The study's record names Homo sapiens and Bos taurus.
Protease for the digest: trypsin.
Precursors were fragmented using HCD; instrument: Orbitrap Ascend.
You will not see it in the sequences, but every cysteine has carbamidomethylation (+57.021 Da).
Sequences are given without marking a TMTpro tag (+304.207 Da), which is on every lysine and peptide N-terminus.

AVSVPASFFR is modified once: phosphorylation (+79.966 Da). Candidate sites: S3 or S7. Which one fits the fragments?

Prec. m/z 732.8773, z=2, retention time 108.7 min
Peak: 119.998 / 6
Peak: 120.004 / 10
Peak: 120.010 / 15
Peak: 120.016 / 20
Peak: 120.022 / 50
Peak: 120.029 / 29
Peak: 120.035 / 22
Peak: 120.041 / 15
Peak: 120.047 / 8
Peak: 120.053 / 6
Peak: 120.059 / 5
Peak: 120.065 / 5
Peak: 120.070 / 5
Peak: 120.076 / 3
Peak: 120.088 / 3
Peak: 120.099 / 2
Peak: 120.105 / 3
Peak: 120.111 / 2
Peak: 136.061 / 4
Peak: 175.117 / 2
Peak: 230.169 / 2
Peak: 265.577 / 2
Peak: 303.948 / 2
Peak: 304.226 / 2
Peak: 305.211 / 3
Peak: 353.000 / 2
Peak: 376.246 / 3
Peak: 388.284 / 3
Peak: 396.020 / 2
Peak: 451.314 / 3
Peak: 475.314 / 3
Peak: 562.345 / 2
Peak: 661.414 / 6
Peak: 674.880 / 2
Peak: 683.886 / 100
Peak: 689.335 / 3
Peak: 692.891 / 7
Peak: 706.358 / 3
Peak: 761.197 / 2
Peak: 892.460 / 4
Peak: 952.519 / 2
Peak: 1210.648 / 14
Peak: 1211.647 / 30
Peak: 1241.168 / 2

The modified site is S7, giving AVSVPAS[+79.9663]FFR. A modification at S7 accounts for b3 at 562.345 and b4 at 661.414, whereas one at S3 does not.

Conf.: 0.99
Fragment annotation:
ion	m/z
y1	175.117
b1	376.246
b2	475.314
b3	562.345
b4	661.414
y6-98	706.358
y8-98	892.460
prec-98^2	683.886
cleaved tag	305.211